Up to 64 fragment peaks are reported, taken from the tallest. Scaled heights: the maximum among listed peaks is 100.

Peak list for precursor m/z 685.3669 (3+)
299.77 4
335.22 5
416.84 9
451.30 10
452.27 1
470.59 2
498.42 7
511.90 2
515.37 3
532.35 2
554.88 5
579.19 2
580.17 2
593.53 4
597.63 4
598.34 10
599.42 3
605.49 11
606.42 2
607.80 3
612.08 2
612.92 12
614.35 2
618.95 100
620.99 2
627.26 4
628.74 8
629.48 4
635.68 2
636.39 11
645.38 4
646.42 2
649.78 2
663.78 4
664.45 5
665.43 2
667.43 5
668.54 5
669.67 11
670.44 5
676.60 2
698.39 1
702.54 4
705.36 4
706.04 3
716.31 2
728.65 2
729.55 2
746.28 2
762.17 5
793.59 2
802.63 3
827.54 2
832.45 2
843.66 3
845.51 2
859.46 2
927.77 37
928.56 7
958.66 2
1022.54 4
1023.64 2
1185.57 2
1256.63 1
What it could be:
- SIPAYLAETLYYAM[Oxidation]K[TMTpro] (confidence 99%)
Calculated monoisotopic mass: 2053.0767 Da
Precursor error: +1.1 ppm
Bonds covered: 11 of 14
Protein match: Annexin A5 (ANXA5, P08758)
Location: 246-260
Taxon: Homo sapiens
Precursor neutral mass: 2053.079 Da
Assignments:
451.30: y1
598.34: y2
299.77: y2++
335.22: y3++
416.84: y4++
498.42: y5++
554.88: y6++
605.49: y7++
705.36: y9++
762.17: y10++
843.66: y11++
927.77: y13++
645.38: b6
845.51: b8
612.08: b11++
802.63: b14++
627.26: b6-H2O
669.67: y8++ or y3
452.27: y1 M+1
599.42: y2 M+1
646.42: b6 M+1

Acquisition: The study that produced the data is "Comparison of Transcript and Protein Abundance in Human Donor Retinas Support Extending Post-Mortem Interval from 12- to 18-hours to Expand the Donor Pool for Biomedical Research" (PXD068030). Sample origin: Homo sapiens. Experimental condition: material: retina (macular punch inferior to fovea); mixed in multiplex: post-mortem interval 12 h and 18 h, 7 donors; fraction: high pH fraction 30% acetonitrile. The peptides result from digestion with trypsin. The mass spectrometer used was Orbitrap Eclipse, with CID as the fragmentation method. Expect fragment mass errors of up to 0.5 m/z.